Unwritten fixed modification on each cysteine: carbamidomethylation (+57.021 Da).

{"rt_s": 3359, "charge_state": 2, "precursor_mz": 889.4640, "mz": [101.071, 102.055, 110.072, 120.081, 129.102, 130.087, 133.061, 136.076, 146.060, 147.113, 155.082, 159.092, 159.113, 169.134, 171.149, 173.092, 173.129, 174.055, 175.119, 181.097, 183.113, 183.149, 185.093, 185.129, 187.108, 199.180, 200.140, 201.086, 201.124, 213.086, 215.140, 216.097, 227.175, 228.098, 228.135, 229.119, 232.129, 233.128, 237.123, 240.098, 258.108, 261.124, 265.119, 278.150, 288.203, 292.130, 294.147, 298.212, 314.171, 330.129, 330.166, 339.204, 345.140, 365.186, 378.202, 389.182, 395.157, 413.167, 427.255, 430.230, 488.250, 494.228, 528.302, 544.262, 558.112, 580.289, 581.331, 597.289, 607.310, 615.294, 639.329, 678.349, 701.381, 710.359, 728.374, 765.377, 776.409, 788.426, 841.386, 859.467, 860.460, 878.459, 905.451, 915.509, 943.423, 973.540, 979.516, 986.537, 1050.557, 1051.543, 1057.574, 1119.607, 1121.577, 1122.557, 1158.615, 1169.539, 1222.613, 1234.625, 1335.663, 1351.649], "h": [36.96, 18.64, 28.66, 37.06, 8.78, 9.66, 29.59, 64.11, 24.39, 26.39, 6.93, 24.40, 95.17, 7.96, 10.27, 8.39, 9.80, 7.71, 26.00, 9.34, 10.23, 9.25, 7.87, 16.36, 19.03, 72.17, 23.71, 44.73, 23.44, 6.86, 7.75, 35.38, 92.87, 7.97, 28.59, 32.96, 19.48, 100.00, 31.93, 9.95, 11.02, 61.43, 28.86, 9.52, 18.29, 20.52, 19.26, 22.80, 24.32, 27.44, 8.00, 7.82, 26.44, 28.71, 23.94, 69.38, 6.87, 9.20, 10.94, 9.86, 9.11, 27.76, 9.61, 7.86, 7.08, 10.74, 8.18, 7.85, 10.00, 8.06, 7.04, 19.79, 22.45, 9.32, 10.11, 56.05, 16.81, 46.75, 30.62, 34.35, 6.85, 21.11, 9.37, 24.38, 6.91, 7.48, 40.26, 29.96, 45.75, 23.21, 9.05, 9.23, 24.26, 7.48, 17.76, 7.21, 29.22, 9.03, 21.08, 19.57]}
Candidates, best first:
* LLAEETAATISAIEAM(ox)K, probability 0.99
Formula: C76H132N18O28S
Calculated monoisotopic mass: 1776.9179 Da
Bond coverage: 14 of 16
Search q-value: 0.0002
Measured neutral mass: 1776.913 Da
Order not shown by the fragments: E5-T6
What each peak is:
immonium E: 102.055
y1-H2O: 129.102
y1-NH3: 130.087
y1: 147.113
a2: 199.180
b2: 227.175
y2: 294.147
b3: 298.212
int(LAE): 314.171
int(AEE): 330.129
y3: 365.186
b4: 427.255
y4-CH4SO: 430.230
y4: 494.228
y5: 607.310
b6-H2O: 639.329
y6: 678.349
y7-CH4SO: 701.381
b7-H2O: 710.359
b7: 728.374
y7: 765.377
y8-H2O: 860.460
y8: 878.459
y9-CH4SO: 915.509
y9: 979.516
y10: 1050.557
y11: 1121.577

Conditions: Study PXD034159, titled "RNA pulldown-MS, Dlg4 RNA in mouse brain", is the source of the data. Organism: Mus musculus. Conditions of this sample: material: brain lysate; extract: RNA pulldown eluate (biotin elution). Digested with trypsin. Instrument of acquisition: Q Exactive HF.